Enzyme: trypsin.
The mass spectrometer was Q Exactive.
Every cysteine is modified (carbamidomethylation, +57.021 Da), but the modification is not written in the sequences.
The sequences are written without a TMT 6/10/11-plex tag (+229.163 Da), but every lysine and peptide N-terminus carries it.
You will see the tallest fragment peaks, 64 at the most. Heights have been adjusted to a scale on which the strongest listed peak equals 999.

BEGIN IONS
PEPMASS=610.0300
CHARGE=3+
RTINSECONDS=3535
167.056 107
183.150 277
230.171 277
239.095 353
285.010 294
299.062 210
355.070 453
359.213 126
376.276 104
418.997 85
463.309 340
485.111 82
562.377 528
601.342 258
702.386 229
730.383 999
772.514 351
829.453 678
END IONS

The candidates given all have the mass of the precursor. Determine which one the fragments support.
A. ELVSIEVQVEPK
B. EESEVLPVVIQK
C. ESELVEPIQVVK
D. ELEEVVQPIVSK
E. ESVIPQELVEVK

Candidate D, ELEEVVQPIVSK. b and y ions matched in the spectrum: 2 for A, 2 for B, 2 for C, 8 for D and 2 for E.

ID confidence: very high
Fragment annotation: [(376.276, "y1"), (463.309, "y2"), (562.377, "y3"), (772.514, "y5"), (359.213, "b1"), (601.342, "b3"), (730.383, "b4"), (829.453, "b5"), (702.386, "a4"), (230.171, "whole tag")]